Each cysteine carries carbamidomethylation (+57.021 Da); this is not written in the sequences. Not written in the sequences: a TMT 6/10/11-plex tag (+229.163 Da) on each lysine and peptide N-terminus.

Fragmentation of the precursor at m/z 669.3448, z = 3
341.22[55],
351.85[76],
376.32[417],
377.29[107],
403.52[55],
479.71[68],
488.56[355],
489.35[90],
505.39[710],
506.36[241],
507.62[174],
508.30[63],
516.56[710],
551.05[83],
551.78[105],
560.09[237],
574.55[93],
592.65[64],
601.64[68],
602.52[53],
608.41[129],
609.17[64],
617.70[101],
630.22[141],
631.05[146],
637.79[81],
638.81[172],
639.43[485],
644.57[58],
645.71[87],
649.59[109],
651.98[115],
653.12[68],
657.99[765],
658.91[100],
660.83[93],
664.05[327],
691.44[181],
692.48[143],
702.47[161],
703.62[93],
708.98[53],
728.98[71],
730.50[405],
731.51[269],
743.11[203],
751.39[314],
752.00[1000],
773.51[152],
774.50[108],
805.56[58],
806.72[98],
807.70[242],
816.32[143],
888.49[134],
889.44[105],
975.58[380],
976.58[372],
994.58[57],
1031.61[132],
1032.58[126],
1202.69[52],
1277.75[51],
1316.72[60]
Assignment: SGSIGAADSPENWEK, probability 0.99
Modifications: only the fixed ones
Formula: C81[13C]8H138N20[15N]2O30
Share of listed intensity explained: 42%
Backbone bonds with an ion: 8 of 14
Source protein: Abasic site processing protein HMCES (HMCES, Q96FZ2)
Species: Homo sapiens
Residues the ladder does not order: S1-A6, P10-E11
Annotation:
* 505.39 = y2
* 516.56 = y6(2+)
* 376.32 = y1
* 975.58 = b9
* 488.56 = b9(2+)
* 751.39 = b13(2+)
* 506.36 = y2+i
* 560.09 = y7(2+)
* 691.44 = y3
* 702.47 = b6
* 773.51 = b7 or y12(2+)
* 888.49 = b8
* 1031.61 = y6
* 608.41 = y8-18(2+)
* 649.59 = b12-18(2+)
* 377.29 = y1+i
* 617.70 = y8(2+)
* 703.62 = b6+i
* 551.05 = y7-18(2+)
* 351.85 = b6(2+)
* 601.64 = b11(2+)
* 805.56 = y4
* 403.52 = y4(2+)

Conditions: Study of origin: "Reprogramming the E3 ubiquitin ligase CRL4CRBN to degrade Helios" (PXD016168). The sample was taken from Homo sapiens. Experimental condition: run type: fraction series; strain: Jurkat; material: cells; health: T-cell acute lymphoblastic leukemia cell line; time: 4 hours; tmt channels: vehicle (DMSO) x3, ALV1 1 µM, ALV2 1 µM; fraction: 13. The digest was prepared with trypsin. Tandem mass spectra were obtained on Orbitrap Fusion Lumos by means of CID fragmentation. Expect fragment mass errors of up to 0.5 m/z.